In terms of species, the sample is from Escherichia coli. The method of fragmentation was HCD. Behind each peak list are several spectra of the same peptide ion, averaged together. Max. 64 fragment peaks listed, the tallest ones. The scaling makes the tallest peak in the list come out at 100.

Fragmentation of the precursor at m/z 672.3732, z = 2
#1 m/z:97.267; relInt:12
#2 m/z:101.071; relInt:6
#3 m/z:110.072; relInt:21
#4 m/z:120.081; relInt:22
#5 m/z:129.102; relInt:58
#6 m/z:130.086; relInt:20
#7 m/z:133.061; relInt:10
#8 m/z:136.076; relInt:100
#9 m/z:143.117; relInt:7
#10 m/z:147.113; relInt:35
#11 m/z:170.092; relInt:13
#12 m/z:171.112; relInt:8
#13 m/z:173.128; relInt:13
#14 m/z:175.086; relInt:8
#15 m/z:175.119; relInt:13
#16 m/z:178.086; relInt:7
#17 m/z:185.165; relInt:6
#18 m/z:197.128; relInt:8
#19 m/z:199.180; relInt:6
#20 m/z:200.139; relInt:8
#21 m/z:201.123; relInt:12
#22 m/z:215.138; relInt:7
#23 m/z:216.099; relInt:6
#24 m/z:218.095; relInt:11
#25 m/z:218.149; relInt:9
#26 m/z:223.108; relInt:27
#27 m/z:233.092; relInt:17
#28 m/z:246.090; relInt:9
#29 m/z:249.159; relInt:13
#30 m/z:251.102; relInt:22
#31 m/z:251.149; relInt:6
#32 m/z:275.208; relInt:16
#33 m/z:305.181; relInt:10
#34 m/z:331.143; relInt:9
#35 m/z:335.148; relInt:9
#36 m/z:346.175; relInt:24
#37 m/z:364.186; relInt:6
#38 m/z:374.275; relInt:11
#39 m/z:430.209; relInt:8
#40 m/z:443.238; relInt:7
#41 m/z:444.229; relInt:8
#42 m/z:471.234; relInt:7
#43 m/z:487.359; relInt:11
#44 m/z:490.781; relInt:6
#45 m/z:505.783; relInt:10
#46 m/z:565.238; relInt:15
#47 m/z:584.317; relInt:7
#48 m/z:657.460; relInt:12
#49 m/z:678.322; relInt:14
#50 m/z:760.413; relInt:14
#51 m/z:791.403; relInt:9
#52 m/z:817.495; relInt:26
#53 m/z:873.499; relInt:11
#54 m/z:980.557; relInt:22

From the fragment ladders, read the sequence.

The precursor's neutral mass is 1342.732 Da, given m/z 672.3732 and charge 2+.

y ladder, starting at 19.018 for water plus a proton, read from the C-terminus:
y1 147.113: +128.095 = K
y2 275.208: +128.095 = K
y3 374.275: +99.067 = V
y4 487.359: +113.084 = L/I
y6 657.460: +170.101 = perhaps A + V, or G + L/I (order unknown)
y ion 817.495: +160.035 = perhaps C + G (order unknown)
y ion 980.557: +163.062 = Y
Subtracting the last y ion from MH+: 363.18 = an unread stretch

b ladder (N-terminus first), start = proton (1.007):
b2 251.102: +250.095 = perhaps C + F, or S + Y (order unknown)
b3 364.186: +113.084 = L/I

From these steps alone: {250.095}LY{160.035}{170.101}LVKK. Leu and Ile weigh the same, so both are written L.

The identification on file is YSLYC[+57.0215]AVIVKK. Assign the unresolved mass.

YS accounts for the 250.095 gap (calc. 250.095).
C[+57.0215] accounts for the 160.035 gap (calc. 160.031).
AV accounts for the 170.101 gap (calc. 170.106).
The whole peptide comes to 1342.732 Da, against 1342.732 measured.

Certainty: 99%
Peak annotations:
Y immonium	136.08
y1-H2O	129.10
y1	147.11
a2	223.11
y7	817.50
b3-H2O	346.18
y8	980.56
b2	251.10
y1-NH3	130.09
b2-H2O	233.09
y2	275.21
int(SL-CO)	173.13
y6	657.46
int(SL)	201.12
y3	374.28
y4	487.36
int(C[+57.0215]AV)	331.14
int(AV)	171.11
int(C[+57.0215]AVI)	444.23
int(AV-CO)	143.12
b3	364.19
y8++	490.78